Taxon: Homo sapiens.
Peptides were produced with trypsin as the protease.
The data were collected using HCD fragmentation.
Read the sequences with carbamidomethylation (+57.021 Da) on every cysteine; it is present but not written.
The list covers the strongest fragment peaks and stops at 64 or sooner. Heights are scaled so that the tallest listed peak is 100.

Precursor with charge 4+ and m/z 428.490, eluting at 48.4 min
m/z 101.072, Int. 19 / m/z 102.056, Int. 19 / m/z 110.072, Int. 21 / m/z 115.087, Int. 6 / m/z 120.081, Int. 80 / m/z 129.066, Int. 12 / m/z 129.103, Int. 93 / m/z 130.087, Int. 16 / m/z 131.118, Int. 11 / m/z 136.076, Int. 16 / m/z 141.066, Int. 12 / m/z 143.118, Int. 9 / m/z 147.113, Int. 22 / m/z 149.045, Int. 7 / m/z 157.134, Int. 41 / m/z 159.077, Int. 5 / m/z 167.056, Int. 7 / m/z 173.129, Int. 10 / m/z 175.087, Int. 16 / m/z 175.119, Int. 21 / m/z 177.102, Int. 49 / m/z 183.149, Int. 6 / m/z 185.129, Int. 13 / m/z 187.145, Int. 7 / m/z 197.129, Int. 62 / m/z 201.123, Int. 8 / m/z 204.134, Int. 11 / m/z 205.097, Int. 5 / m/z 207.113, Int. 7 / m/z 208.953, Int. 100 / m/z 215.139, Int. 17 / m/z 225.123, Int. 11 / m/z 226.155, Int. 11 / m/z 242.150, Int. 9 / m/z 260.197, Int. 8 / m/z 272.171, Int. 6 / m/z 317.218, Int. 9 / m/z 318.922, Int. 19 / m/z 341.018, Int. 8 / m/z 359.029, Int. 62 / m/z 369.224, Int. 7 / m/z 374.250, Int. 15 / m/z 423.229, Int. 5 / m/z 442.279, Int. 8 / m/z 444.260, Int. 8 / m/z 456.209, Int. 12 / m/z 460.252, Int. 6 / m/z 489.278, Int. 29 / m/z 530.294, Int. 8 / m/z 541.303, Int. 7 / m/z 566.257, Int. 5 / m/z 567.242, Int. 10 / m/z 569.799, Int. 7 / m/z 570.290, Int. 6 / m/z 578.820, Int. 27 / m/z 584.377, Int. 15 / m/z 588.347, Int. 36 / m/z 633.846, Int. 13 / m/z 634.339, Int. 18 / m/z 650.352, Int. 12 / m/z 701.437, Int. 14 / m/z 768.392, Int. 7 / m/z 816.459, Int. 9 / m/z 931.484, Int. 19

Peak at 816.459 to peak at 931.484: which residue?
The spacing of 115.025 matches aspartate (D), whose residue mass is 115.027.

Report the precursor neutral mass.
In daltons, 1709.931, from (m/z − 1.00728) × 4.

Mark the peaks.
129.103: y1-H2O, 588.347: y5, 489.278: y4, 578.820: y10++, 147.113: y1, 101.072: immonium Q, 102.056: a1, 931.484: y8, 634.339: y11-NH3++, 215.139: a2, 130.087: y1-NH3, 374.250: y3, 701.437: y6, 633.846: y11-H2O++, 456.209: int. PKDD, 225.123: b2-H2O, 816.459: y7, 201.123: y2-NH3, 530.294: y9++

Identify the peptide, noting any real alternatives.
1. ELALQPKDDIVDRAK, 0.99

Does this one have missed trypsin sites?
2, C-terminal to K7 and R13.

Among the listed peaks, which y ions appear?
y1, y3, y4, y5, y6, y7, y8, y9 and y10.